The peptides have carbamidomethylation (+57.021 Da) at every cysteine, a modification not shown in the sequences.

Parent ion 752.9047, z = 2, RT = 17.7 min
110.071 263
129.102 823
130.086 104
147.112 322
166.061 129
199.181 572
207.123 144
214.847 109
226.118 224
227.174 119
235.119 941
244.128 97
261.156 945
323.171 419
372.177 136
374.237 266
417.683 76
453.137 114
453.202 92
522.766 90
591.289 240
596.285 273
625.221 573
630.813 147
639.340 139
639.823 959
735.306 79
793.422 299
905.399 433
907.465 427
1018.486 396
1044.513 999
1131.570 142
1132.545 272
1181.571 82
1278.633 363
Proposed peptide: IIPHHNYNAAINK
Certainty: near certain, 99%
Lower-ranked matches: none
Elemental formula: C68H105N21O18
Theoretical neutral mass: 1503.7946 Da
Intensity explained: 71%
Cleavages seen: 8 of 12
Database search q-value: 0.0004
Protein match: Coagulation factor IX (F9, P00740)
Protein positions: 299-311
Neutral mass: 1503.795 Da
Explained peaks: 110.07 (imm(H)) | 129.10 (y1-18) | 130.09 (y1-17) | 147.11 (y1) | 199.18 (a2) | 207.12 (int PH-28) | 227.17 (b2) | 235.12 (int PH) | 244.13 (y2-17) | 261.16 (y2) | 372.18 (int PHH) | 374.24 (y3) | 522.77 (y9^2) | 591.29 (y10^2) | 639.82 (y11^2) | 793.42 (y7) | 907.47 (y8) | 1044.51 (y9) | 1131.57 (b10) | 1181.57 (y10) | 1278.63 (y11)

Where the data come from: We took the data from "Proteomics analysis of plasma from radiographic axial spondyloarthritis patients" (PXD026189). Species: Homo sapiens. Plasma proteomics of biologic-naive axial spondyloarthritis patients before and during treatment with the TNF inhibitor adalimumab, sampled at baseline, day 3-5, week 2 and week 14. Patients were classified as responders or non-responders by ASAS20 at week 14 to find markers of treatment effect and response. Recorded for this sample: material: depleted plasma; time: baseline; treatment: none (pre-treatment); clinical group: axial spondyloarthritis, non-responder. Proteins were digested with trypsin. Acquisition was done on Q Exactive HF.